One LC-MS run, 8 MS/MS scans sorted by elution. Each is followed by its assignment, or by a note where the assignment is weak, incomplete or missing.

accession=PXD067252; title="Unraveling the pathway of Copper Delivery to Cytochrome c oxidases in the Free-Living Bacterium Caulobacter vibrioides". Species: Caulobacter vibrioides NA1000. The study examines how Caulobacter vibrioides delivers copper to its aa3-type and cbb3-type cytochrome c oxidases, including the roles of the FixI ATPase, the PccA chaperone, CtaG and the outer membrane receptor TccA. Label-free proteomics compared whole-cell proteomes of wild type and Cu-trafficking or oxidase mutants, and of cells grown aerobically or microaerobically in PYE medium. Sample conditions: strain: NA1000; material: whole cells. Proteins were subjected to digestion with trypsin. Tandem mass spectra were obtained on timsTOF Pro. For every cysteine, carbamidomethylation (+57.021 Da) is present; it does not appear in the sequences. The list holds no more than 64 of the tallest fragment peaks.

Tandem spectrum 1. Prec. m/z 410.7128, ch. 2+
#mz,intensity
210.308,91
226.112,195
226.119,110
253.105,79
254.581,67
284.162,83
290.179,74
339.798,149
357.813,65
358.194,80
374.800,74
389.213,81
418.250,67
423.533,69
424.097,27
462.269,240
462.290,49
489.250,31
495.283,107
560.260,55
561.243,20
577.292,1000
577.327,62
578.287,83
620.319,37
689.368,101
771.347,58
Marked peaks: no ion series assigned
Candidates, best first: unidentified

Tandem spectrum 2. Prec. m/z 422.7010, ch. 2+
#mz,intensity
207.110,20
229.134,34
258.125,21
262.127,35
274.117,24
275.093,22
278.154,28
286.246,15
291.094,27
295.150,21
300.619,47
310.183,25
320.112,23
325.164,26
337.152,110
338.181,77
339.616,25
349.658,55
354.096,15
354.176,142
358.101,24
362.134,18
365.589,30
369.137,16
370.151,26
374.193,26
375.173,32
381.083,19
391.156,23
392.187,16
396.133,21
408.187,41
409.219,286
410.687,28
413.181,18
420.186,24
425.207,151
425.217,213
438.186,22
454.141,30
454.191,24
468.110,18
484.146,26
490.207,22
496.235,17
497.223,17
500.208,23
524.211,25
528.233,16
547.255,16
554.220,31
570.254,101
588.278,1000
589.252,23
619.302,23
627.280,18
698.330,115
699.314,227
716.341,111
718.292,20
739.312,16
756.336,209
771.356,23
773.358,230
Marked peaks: no ion series assigned
Candidates, best first: no reliable match

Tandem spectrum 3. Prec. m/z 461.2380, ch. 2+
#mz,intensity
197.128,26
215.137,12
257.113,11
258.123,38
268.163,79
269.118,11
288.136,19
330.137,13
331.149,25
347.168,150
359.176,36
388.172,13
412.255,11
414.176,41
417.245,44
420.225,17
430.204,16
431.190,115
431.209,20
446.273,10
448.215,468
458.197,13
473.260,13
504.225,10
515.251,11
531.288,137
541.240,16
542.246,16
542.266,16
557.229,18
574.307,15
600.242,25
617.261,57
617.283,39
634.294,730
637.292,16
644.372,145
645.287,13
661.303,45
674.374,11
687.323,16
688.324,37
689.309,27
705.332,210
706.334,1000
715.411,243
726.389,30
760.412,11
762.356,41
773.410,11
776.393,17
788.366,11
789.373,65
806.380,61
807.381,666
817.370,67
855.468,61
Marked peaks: no ion series assigned
Candidates, best first: unknown
Several fragments fit a peptide of similar m/z: ITAWTGDR, charge 2, m/z 460.23; its peaks: 215.137 b2; 347.168 y3; 448.215 y4; 634.294 y5; 705.332 y6; 806.380 y7

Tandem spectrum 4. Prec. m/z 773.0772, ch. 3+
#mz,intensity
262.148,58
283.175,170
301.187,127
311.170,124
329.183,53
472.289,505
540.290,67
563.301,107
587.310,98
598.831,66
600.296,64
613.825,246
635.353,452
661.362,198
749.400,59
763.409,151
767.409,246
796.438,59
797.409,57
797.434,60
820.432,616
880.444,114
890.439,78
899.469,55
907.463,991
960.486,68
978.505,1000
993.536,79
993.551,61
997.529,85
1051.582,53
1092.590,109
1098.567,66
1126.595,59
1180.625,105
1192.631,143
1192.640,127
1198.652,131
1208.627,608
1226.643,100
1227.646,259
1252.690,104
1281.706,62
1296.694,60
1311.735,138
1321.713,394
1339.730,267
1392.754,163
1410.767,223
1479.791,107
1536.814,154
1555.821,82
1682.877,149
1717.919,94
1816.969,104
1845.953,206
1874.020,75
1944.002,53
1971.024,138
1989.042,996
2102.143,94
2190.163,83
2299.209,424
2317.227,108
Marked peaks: no ion series assigned
Candidates, best first: not identified
Several fragments fit a peptide of similar m/z: GASINGVKPTAQTIASGQYPLSR, charge 3, m/z 772.75; its peaks: 329.183 b4; 472.289 y4; 635.353 y5; 763.409 y6; 820.432 y7; 907.463 y8; 978.505 y9; 1192.631 y11; 1717.919 y16; 1874.020 y18

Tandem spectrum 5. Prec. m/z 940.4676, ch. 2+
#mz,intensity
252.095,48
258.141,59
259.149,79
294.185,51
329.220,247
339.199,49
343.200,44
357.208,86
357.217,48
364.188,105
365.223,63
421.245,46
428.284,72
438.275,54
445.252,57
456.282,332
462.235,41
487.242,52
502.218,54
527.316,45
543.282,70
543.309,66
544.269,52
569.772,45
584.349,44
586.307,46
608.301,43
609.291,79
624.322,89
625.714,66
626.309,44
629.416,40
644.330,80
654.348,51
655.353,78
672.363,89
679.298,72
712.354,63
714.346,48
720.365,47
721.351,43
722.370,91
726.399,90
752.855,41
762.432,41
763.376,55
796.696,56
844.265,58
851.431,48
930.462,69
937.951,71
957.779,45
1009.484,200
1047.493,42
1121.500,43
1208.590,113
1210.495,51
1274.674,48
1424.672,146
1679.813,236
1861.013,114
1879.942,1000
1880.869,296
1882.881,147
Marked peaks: no ion series assigned
Candidates, best first: unknown

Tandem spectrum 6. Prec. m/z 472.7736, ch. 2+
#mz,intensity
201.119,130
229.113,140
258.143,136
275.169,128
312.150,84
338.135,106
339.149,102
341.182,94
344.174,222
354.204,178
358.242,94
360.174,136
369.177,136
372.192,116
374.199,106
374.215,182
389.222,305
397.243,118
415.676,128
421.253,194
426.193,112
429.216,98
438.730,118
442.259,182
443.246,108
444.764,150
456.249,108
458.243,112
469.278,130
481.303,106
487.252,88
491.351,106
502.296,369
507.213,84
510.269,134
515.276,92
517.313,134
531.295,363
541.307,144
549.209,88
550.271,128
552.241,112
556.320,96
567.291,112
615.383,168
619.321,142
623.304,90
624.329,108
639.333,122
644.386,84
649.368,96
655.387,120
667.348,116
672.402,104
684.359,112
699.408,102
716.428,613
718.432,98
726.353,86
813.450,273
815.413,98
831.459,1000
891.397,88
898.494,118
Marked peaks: no ion series assigned
Candidates, best first: none found

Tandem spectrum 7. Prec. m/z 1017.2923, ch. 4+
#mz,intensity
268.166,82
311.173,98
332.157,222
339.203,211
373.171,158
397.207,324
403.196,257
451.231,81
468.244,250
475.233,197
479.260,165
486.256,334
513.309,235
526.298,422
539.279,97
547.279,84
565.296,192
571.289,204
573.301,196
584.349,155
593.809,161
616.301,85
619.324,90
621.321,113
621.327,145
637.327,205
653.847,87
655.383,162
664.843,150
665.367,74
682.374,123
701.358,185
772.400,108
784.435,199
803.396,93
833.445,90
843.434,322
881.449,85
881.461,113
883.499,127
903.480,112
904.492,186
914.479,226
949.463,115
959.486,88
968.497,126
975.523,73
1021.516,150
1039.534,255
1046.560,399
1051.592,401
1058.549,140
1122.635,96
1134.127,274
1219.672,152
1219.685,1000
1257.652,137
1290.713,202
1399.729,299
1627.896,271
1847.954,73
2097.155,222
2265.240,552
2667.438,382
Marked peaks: no ion series assigned
Candidates, best first: unidentified

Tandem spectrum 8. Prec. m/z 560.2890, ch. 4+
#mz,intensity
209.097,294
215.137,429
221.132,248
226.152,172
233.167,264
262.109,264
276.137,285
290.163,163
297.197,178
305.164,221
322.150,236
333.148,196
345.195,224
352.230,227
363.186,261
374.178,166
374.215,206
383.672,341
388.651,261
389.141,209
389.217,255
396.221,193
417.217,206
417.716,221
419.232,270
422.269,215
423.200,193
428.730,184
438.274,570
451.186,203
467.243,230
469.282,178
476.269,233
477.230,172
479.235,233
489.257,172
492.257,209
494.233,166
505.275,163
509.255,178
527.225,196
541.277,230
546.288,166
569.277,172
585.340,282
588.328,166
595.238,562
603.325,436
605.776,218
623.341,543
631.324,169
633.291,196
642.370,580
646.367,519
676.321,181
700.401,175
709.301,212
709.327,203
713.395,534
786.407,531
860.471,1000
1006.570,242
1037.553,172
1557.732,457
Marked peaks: no ion series assigned
Candidates, best first: none found